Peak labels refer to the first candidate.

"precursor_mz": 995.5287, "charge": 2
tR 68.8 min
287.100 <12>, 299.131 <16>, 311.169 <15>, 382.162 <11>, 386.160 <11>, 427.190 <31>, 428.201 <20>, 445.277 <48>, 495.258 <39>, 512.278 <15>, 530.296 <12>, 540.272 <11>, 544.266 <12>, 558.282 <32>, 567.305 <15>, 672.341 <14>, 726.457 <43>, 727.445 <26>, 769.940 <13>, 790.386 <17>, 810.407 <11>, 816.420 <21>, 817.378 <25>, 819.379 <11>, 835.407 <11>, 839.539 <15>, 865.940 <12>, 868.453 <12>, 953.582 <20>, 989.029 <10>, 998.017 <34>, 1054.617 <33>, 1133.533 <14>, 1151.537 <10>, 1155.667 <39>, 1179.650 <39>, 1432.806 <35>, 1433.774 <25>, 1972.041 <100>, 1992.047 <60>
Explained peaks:
445.277 → y(4)
726.457 → y(7)
1155.667 → y(11)
1432.806 → y(13)
1054.617 → y(10)
558.282 → b(5)
427.190 → b(4)-18
817.378 → b(7)-18
953.582 → y(9)
839.539 → y(8)
672.341 → b(6)
1133.533 → b(10)-18
530.296 → a(5)
835.407 → b(7)
540.272 → b(5)-18
1151.537 → b(10)
Possible sequences:
- QTNTINYTTNLPLAQGIK - 90%
Mods: none | Mass error: -5.2 ppm | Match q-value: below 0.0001 | Neutral mass: 1989.043 Da | Order not shown by the fragments: Q1-I5, P12-A14, Q15-K18

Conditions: Organism: Flavobacterium johnsoniae. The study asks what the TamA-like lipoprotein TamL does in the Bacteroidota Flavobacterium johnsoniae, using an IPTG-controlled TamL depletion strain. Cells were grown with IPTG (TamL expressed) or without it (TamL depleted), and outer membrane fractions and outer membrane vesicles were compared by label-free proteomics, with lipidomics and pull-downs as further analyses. Sample details: medium: CYE medium. Protein digestion was performed with trypsin. Note that the instrument was timsTOF Pro.